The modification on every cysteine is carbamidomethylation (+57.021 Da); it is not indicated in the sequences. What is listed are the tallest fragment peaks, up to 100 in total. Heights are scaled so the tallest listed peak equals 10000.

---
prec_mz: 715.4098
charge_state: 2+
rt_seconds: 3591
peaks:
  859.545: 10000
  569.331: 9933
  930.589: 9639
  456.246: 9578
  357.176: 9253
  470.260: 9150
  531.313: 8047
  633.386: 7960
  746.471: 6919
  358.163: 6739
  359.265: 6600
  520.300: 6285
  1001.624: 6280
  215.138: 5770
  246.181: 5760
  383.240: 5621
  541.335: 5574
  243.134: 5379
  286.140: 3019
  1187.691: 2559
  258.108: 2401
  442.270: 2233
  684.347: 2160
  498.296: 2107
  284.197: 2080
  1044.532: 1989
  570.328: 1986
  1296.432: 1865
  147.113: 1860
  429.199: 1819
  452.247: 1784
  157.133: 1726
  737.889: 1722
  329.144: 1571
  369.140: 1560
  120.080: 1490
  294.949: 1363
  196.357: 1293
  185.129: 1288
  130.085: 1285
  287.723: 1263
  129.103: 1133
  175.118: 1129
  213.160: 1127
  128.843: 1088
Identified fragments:
y1: 147.113
y2: 246.181
y3: 383.240
y4: 520.300
y5: 633.386
y6: 746.471
y7: 859.545
y8: 930.589
y9: 1001.624
y11: 1187.691
b2: 243.134
b3: 358.163
b4: 429.199
b7: 684.347
y1-H2O: 129.103
y1-NH3: 130.085
a2: 215.138
internal-AL-CO: 157.133
internal-AL: 185.129
internal-DAA: 258.108
internal-DAAA: 329.144
Proposed sequence: LEDAAALIIHHVK
Certainty: 99%
Alternatives: none found
Modifications: none | Molecular formula: C65H108N18O18 | Monoisotopic mass: 1428.8089 Da | Explained intensity: 52% | Bonds covered: 11 of 12 | Species: Homo sapiens | Neutral mass: 1428.805 Da

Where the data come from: Species of origin: Homo sapiens. Precursors were fragmented using HCD.